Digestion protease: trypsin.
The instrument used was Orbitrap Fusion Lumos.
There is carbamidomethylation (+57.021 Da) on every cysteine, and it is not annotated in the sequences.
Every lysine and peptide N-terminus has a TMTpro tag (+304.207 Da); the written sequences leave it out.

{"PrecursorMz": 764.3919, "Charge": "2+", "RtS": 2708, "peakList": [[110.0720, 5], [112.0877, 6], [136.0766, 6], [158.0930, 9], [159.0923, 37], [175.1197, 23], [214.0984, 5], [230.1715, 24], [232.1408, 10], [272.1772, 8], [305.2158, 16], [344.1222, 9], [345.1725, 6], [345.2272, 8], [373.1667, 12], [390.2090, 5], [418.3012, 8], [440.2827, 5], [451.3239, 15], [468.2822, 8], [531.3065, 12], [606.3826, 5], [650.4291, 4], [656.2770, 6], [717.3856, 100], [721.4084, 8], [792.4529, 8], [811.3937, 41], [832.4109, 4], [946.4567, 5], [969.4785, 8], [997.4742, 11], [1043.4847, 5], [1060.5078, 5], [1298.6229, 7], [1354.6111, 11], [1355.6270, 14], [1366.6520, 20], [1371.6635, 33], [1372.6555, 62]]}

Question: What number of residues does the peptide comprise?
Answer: It contains 9 residues.

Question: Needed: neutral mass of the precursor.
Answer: 1526.769 Da; that is (m/z − 1.00728) times 2.

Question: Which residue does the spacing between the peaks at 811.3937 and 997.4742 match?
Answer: Here the gap is 186.0805, a match for tryptophan (W) with its residue mass of 186.0793.

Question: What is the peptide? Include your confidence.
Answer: YNNDWWIGR
Reliability: very high
Also possible: none

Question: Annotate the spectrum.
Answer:
m/z 112.0877: imm R-NH3
m/z 136.0766: imm Y
m/z 158.0930: y1-NH3
m/z 159.0923: imm W
m/z 175.1197: y1
m/z 232.1408: y2
m/z 305.2158: cleaved tag
m/z 344.1222: internal-NND
m/z 345.1725: internal-WW-CO
m/z 345.2272: y3
m/z 373.1667: internal-WW
m/z 440.2827: a1
m/z 468.2822: b1
m/z 531.3065: y4
m/z 717.3856: y5
m/z 811.3937: b4
m/z 832.4109: y6
m/z 946.4567: y7
m/z 969.4785: a5
m/z 997.4742: b5
m/z 1060.5078: y8

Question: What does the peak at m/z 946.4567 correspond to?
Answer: m/z 946.4567 corresponds to y7, i.e. the last 7 residues (NDWWIGR), charge 1+.

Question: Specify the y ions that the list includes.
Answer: y1, y2, y3, y4, y5, y6, y7 and y8.

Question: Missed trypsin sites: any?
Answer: There are none.

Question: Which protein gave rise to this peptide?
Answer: Voltage-dependent L-type calcium channel subunit beta-1 (Cacnb1, Q8R3Z5), residues 140 to 148 (other genes whose proteins hold it: 1).